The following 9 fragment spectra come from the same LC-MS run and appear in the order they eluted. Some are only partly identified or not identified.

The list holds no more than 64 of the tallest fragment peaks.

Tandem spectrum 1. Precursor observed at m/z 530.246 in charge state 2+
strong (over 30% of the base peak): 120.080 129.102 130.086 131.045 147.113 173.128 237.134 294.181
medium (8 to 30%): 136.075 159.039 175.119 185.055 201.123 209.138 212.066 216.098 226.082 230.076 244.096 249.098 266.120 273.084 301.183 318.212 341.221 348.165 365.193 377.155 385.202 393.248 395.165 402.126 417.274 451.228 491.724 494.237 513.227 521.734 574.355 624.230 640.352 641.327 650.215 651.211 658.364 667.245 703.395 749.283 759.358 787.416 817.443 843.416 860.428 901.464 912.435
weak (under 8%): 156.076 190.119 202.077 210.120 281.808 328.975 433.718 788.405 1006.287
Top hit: [Carbamyl]-DNEQHVFK (0.90)
Ion assignments: imm F at 120.080; y1-H2O+ at 129.102; y1-NH3+ at 130.086; a1+ at 131.045; y1+ at 147.113; b1+ at 159.039; HV-CO internal at 209.138; HV internal at 237.134; b2+ at 273.084; y2+ at 294.181; QHV internal at 365.193; EQH-H2O internal at 377.155; y6-H2O++ at 385.202; y3+ at 393.248; EQH internal at 395.165; b3+ at 402.126; y7++ at 451.228; EQHV internal at 494.237; precursor-NH3++ at 521.734; b5-NH3+ at 650.215; y5+ at 658.364; b5+ at 667.245; b6-NH3+ at 749.283; y6+ at 787.416; y7+ at 901.464

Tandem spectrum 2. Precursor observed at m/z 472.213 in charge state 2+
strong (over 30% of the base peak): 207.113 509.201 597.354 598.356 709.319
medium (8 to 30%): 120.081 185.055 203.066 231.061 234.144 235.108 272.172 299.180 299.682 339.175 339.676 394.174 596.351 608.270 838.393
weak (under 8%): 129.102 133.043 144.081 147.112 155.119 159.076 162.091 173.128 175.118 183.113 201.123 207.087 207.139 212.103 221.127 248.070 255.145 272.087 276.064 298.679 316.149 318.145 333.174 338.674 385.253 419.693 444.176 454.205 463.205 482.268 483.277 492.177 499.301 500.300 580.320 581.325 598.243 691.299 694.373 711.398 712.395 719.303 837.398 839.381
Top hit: SFTVDC[Carbamidomethyl]SK (0.99)
Ion assignments: imm F at 120.081; y1-H2O+ at 129.102; imm C(cam) at 133.043; y1+ at 147.112; TV-CO internal at 173.128; TV-H2O internal at 183.113; TV internal at 201.123; a2+ at 207.113; y2+ at 234.144; b2+ at 235.108; C[Carbamidomethyl]S internal at 248.070; DC[Carbamidomethyl] internal at 276.064; TVD internal at 316.149; b3-H2O+ at 318.145; y3+ at 394.174; y7-H2O++ at 419.693; precursor-H2O++ at 463.205; y4-NH3+ at 492.177; y4+ at 509.201; y5+ at 608.270; y6-H2O+ at 691.299; y6+ at 709.319

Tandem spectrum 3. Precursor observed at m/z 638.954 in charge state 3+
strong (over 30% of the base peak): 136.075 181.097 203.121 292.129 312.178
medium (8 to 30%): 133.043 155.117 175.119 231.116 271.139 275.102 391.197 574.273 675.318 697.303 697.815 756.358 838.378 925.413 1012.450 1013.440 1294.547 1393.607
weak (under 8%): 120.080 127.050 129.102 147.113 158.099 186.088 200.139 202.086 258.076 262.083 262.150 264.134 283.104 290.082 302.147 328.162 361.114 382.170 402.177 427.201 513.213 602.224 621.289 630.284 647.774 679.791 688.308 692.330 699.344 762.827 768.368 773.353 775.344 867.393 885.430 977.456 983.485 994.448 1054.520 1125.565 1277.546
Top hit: YQVMVN[Ammonia-loss]GQSSYTFDHR (0.40); YQVMVNGQ[Ammonia-loss]SSYTFDHR (0.30)
Ion assignments for the first candidate: imm F at 120.080; imm Y at 136.075; y1+ at 175.119; GQ internal at 186.088; VM-CO internal at 203.121; VM internal at 231.116; a2+ at 264.134; b2-NH3+ at 275.102; N[Ammonia-loss]GQ internal at 283.104; b2+ at 292.129; y2+ at 312.178; VN[Ammonia-loss]GQ internal at 382.170; b3+ at 391.197; y3+ at 427.201; y4+ at 574.273; y11++ at 647.774; y5+ at 675.318; y12-H2O++ at 688.308; y12++ at 697.303; y13++ at 762.827; b7+ at 775.344; y6+ at 838.378; y15-H2O++ at 867.393; y7+ at 925.413; y8-H2O+ at 994.448; y8+ at 1012.450; y11+ at 1294.547; y12+ at 1393.607

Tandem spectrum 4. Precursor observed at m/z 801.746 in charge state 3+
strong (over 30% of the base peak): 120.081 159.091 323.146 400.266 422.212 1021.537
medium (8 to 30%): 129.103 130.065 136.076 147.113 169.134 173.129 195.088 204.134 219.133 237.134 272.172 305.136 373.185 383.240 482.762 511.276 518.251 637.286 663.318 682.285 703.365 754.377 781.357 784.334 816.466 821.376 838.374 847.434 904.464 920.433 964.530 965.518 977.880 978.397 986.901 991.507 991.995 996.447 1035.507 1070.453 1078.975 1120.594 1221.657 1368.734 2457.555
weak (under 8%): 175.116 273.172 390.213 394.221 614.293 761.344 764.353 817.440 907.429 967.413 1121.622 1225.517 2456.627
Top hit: GQHVPGSPFQFTVGPLGEGGAHKV (0.90)
Ion assignments: imm F at 120.081; y4-NH3++ at 219.133; b3-H2O+ at 305.136; b3+ at 323.146; PFQ internal at 373.185; y3+ at 383.240; a4+ at 394.221; b4+ at 422.212; y10++ at 482.762; y11++ at 511.276; b10++ at 518.251; PGSPFQ internal at 614.293; b7+ at 663.318; y8+ at 754.377; b9+ at 907.429; y10+ at 964.530; y20++ at 991.507; y11+ at 1021.537; b10+ at 1035.507; y12+ at 1120.594; y13+ at 1221.657; y14+ at 1368.734

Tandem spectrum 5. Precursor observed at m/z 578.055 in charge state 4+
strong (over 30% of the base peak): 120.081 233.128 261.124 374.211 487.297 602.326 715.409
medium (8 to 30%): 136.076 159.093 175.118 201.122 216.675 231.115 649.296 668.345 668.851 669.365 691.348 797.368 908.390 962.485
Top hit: PYILTVPGHLDEMQLDIQAR (0.90)
Ion assignments: imm Y at 136.076; y1+ at 175.118; TV internal at 201.122; a2+ at 233.128; b2+ at 261.124; b3+ at 374.211; b4+ at 487.297; y5+ at 602.326; PGHLDE internal at 649.296; b12++ at 668.345; b12++ M+1 at 668.851; y6+ at 715.409

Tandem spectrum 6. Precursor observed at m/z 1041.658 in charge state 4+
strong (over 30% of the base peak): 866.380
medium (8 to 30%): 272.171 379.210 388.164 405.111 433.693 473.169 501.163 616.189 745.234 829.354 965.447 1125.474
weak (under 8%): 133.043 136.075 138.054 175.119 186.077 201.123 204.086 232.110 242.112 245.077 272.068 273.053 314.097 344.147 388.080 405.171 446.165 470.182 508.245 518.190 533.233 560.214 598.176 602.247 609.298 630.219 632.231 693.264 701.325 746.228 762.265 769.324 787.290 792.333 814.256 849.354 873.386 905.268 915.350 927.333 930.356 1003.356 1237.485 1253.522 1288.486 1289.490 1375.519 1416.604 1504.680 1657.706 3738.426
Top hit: C[Pyro-carbamidomethyl]EDIDEC[Carbamidomethyl]LNPSTC[Carbamidomethyl]PDEQC[Carbamidomethyl]VNSPGSYQC[Carbamidomethyl]VPC[Carbamidomethyl]TEGFR (0.75)
Ion assignments: imm C(cam) at 133.043; imm Y at 136.075; y1+ at 175.119; SPG internal at 242.112; ED internal at 245.077; b2+ at 273.053; DID internal at 344.147; y3+ at 379.210; b3+ at 388.080; C[Carbamidomethyl]LN internal at 388.164; y7++ at 433.693; PSTC[Carbamidomethyl] internal at 446.165; a4+ at 473.169; b4+ at 501.163; y4+ at 508.245; IDEC[Carbamidomethyl] internal at 518.190; PGSYQ internal at 533.233; b5-H2O+ at 598.176; y5+ at 609.298; b5+ at 616.189; PDEQC[Carbamidomethyl] internal at 630.219; PGSYQC[Carbamidomethyl] internal at 693.264; b6+ at 745.234; y6+ at 769.324; y14++ at 829.354; y7-NH3+ at 849.354; y7+ at 866.380; b7+ at 905.268; y8+ at 965.447; y9+ at 1125.474; y11+ at 1416.604; y14+ at 1657.706

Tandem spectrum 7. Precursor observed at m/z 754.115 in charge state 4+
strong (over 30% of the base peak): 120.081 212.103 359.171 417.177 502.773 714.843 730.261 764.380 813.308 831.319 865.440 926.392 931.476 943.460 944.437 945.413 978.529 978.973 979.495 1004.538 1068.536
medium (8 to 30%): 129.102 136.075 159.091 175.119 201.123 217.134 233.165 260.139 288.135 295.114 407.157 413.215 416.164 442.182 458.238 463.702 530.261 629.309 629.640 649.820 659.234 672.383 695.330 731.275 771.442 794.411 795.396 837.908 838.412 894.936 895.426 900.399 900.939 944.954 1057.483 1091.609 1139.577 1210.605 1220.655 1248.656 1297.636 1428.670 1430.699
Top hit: [Carbamyl]-GGHFC[Carbamidomethyl]GATLIAPNFVMSAAHC[Carbamidomethyl]VANVNVR (0.85)
Ion assignments: imm F at 120.081; y1+ at 175.119; PN internal at 212.103; b3+ at 295.114; PNF internal at 359.171; b8-H2O++ at 407.157; b8++ at 416.164; b4+ at 442.182; PNFV internal at 458.238; b9-H2O++ at 463.702; y17+++ at 629.309; y17+++ M+1 at 629.640; b6+ at 659.234; y6+ at 672.383; y13++ at 714.843; b7+ at 730.261; y14++ at 764.380; y7+ at 771.442; b8-H2O+ at 813.308; b8+ at 831.319; y15++ at 837.908; y15++ M+1 at 838.412; y16++ at 894.936; b9-H2O+ at 926.392; y8+ at 931.476; y17++ at 943.460; y18++ at 978.973; b10+ at 1057.483; y9+ at 1068.536; y10+ at 1139.577; y11+ at 1210.605; y12+ at 1297.636; y13+ at 1428.670

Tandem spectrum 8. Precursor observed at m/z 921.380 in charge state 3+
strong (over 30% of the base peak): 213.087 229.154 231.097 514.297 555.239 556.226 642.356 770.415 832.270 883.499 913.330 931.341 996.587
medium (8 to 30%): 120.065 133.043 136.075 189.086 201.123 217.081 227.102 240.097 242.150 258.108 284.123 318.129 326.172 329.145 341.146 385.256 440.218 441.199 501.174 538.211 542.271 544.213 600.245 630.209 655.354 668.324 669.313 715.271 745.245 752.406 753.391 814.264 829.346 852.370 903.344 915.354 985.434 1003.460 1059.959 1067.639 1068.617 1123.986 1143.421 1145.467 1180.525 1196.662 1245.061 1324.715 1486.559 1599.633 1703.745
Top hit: DDFDHDSVPDIDDIC[Carbamidomethyl]PENVDISET (0.90)
Ion assignments: y1+ at 120.065; imm C(cam) at 133.043; y2-H2O+ at 231.097; y3-H2O+ at 318.129; PDI internal at 326.172; NVD internal at 329.145; PEN internal at 341.146; PDID internal at 441.199; C[Carbamidomethyl]PEN internal at 501.174; PENVD internal at 555.239; PDIDD internal at 556.226; b5+ at 630.209; PENVDI internal at 668.324; b6+ at 745.245; b7-H2O+ at 814.264; b7+ at 832.270; a8+ at 903.344; b8-H2O+ at 913.330; b8+ at 931.341; y9-H2O+ at 985.434; y9+ at 1003.460; b10+ at 1143.421; y10-H2O+ at 1145.467; b13+ at 1486.559; b14+ at 1599.633

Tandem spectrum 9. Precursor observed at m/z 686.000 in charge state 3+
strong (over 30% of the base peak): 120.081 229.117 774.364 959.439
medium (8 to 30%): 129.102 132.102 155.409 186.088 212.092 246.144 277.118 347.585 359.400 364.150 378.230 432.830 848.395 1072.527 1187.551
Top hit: KLDTNSDGQLDFSEFLNL (0.90)
Ion assignments: imm F at 120.081; y1+ at 132.102; GQ internal at 186.088; y2-NH3+ at 229.117; y2+ at 246.144; EF internal at 277.118; FSE internal at 364.150; b7+ at 774.364; b9+ at 959.439; b10+ at 1072.527; b11+ at 1187.551

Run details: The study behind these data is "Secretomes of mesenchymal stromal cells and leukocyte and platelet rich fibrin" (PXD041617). The sample is from Homo sapiens. Experimental condition: material: L-PRF conditioned medium; extract: conditioned medium, 3 kDa ultrafiltration. Digestion was done with trypsin. The measurements used LTQ Orbitrap Elite as the mass spectrometer and HCD for fragmentation.